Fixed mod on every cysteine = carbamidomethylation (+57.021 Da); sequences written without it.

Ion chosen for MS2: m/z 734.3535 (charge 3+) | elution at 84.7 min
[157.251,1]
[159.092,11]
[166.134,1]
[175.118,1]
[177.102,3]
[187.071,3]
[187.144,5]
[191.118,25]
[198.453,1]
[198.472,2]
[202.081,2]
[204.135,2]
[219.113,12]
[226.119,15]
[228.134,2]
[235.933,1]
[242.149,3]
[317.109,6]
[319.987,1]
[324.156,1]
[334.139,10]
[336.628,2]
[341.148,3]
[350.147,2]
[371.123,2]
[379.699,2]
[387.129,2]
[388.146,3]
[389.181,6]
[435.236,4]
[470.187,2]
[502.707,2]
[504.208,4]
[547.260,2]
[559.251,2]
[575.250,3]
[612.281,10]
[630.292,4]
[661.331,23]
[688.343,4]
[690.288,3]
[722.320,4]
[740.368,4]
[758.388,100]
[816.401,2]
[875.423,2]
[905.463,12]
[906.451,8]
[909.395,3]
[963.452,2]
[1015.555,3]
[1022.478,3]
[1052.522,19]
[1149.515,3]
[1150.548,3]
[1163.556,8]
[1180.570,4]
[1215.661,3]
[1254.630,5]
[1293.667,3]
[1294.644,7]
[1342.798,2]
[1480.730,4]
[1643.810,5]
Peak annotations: 435.236 [y3], 661.331 [y5], 758.388 [y6], 379.699 [y6^2], 905.463 [y7], 1052.522 [y8], 1180.570 [y9], 1293.667 [y10], 740.368 [y11^2], 219.113 [b2], 334.139 [b3], 559.251 [b5], 722.320 [b6], 1149.515 [b9], 547.260 [y4-17], 1163.556 [y9-17], 191.118 [a2], 187.071 [internal AD], 226.119 [internal PQ], 242.149 [internal LQ], 324.156 [internal PPE], 341.148 [internal DPQ], 350.147 [internal YW], 389.181 [internal PQY], 504.208 [internal DPQY], 612.281 [internal PPECK], 688.343 [internal PQYWL], 816.401 [internal PQYWLQ], 159.092 [W immonium]
Candidates:
1. FADPQYWLQFFPPECKK (confidence 99%)
PTMs: only the fixed ones; Error: -3.0 ppm; Explained intensity: 75%; Backbone bonds with an ion: 11 of 16; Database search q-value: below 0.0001; From protein: leucine--tRNA ligase (SMACR_08166, A0A8S8ZKG9); Location: 211-227

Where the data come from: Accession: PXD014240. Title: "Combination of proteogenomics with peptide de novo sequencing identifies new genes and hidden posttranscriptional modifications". Source organism: Sordaria macrospora. Conditions of this sample: strain: R19027 (wild type); genotype: wild type; genome: PRJNA391581; material: mycelium; time: 7 days; medium: BMM liquid medium; method: trypsin digestion, pH 8. Enzyme: trypsin.